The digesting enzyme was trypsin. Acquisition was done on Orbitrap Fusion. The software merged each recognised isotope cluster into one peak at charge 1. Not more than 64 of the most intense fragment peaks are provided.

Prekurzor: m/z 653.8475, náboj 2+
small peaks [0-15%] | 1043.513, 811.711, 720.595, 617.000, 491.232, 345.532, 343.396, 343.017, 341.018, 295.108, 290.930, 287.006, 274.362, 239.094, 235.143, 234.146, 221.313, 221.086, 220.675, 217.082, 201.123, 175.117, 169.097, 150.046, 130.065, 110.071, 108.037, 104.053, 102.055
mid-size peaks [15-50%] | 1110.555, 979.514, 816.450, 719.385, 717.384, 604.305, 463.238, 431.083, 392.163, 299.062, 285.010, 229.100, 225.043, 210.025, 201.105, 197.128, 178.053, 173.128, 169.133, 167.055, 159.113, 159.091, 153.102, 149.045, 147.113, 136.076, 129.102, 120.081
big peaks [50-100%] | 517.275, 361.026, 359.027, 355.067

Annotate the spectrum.
147.113 is y1, 234.146 is y2, 517.275 is y4, 604.305 is y5, 717.384 is y6, 816.450 is y7, 979.514 is y8, 1110.555 is y9, 197.128 is b2, 491.232 is b4, 129.102 is y1-H2O, 169.133 is a2, 463.238 is a4, 392.163 is internal-PMY, 104.053 is immonium M, 136.076 is immonium Y, 159.091 is immonium W

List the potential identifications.
1. VPMYVISPWSK | 0.99

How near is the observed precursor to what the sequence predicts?
Calculated m/z: 653.8468; error: +1.0 ppm.

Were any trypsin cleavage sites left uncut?
Zero missed sites.

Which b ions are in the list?
b2 and b4.

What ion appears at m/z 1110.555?
The signal at m/z 1110.555 corresponds to y9, namely the last 9 residues (MYVISPWSK), charge 1+.